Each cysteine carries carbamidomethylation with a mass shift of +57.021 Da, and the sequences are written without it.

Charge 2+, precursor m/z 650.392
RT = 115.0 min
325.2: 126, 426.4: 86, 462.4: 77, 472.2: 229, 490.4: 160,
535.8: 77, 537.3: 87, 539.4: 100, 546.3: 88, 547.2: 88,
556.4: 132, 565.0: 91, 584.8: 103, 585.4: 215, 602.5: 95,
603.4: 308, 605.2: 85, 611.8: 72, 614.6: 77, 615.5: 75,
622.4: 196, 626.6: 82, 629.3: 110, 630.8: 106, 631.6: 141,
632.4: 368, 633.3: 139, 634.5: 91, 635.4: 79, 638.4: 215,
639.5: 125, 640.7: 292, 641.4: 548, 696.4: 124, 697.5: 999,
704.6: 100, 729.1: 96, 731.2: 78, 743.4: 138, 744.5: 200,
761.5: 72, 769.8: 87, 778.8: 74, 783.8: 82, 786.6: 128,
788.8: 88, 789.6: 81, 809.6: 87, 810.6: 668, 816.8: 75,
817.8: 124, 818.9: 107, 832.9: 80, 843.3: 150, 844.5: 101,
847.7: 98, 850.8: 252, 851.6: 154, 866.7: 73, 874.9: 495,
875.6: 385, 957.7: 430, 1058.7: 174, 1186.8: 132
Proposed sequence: IGATFIGTLTGLK(+8) 0.50 or LGATFIGTLTGLK(+8) 0.50
I/L variants: identical fragment masses.
Neutral mass: 1298.769 Da
Fragment matches, assuming the first: [(697.5, "y7"), (810.6, "y8"), (641.4, "p-H2O^2"), (874.9, "b9"), (957.7, "y9"), (603.4, "b6"), (640.7, "y6"), (472.2, "b5-H2O"), (585.4, "b6-H2O"), (1058.7, "y10"), (490.4, "b5"), (743.4, "b8-H2O"), (1186.8, "y12"), (325.2, "y3 or b4-H2O"), (539.4, "y5"), (426.4, "y4"), (462.4, "a5"), (761.5, "b8")]

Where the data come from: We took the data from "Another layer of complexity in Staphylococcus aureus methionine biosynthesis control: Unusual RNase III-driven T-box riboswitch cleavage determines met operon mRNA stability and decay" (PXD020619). The material is from Staphylococcus aureus subsp. aureus str. Newman. Peptides were produced with trypsin as the protease. Fragmentation = CID. Low-resolution MS/MS; allow 0.5 m/z on fragment masses.